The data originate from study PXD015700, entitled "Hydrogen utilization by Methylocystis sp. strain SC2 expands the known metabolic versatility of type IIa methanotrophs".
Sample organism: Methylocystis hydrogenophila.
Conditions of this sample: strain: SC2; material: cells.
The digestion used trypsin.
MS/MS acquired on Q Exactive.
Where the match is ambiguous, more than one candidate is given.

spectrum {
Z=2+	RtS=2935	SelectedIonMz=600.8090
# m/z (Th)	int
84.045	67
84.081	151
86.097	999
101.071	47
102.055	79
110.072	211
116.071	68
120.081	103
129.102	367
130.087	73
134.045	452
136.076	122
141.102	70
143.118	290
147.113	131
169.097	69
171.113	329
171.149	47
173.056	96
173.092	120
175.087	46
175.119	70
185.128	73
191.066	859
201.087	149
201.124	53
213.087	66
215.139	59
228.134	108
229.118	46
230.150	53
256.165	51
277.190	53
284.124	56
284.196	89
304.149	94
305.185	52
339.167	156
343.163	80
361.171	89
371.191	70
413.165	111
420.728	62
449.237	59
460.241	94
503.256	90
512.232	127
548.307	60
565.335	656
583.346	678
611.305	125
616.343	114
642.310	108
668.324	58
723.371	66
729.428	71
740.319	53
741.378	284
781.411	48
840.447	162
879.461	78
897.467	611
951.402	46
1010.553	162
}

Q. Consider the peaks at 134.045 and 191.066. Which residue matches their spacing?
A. Difference 57.021, in line with glycine (G) (residue mass 57.021).

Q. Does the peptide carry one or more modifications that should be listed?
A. Modifications to report: none.

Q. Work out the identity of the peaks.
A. 84.045 imm. E-H2O | 84.081 imm. K-NH3 | 86.097 imm. L/I | 102.055 imm. E | 134.045 y1 | 143.118 internal-GL-CO | 171.113 internal-GL | 173.056 y2-H2O | 173.092 internal-AE-CO | 191.066 y2 | 201.087 internal-AE | 201.124 internal-EV-CO | 213.087 internal-PD | 228.134 internal-GLG | 229.118 internal-EV | 230.150 b2 | 256.165 internal-VVG | 284.124 internal-PDA | 304.149 y3 | 343.163 y4-H2O | 361.171 y4 | 371.191 b7^2 | 413.165 internal-PDAE | 420.728 b8^2 | 449.237 b9^2 | 460.241 y5 | 512.232 internal-PDAEV | 611.305 internal-PDAEVV | 642.310 b6 | 723.371 b7-H2O | 741.378 b7 | 840.447 b8 | 879.461 b9-H2O | 897.467 b9 | 1010.553 b10

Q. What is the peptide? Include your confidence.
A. KTPDAEVVGLGD (confidence 0.99)

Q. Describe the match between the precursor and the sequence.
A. Error in ppm: +0.1 (calculated m/z 600.8090).